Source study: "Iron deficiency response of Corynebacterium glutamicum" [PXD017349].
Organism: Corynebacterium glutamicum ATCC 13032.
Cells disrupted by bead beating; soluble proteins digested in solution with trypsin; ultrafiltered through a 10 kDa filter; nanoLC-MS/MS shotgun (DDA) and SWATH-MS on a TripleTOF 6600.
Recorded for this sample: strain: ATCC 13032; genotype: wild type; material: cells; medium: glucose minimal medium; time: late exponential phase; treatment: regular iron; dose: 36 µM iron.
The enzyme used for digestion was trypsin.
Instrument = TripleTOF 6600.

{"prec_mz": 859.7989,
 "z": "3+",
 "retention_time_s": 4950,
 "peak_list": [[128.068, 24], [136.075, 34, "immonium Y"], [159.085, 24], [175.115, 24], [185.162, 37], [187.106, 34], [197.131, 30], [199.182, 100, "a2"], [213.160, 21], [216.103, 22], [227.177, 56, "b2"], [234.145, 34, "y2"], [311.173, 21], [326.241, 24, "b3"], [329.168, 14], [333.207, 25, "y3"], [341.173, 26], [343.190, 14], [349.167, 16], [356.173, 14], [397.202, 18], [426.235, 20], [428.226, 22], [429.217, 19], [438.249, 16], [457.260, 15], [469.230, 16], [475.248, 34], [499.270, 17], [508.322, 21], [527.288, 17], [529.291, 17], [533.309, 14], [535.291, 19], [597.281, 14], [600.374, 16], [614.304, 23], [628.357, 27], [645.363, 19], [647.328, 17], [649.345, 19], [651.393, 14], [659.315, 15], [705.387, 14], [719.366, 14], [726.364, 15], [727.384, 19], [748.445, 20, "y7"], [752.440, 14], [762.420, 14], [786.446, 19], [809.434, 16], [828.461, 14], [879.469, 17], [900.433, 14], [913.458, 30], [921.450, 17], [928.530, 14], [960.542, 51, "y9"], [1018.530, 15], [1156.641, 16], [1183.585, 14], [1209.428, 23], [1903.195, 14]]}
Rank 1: LLVLTNVEGLYTDWPDKSSLVSK (very likely, 90%)
Elemental formula: C118H189N27O37; Calculated monoisotopic mass: 2576.3738 Da; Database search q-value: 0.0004; Organism: Corynebacterium glutamicum; Observed mass: 2576.375 Da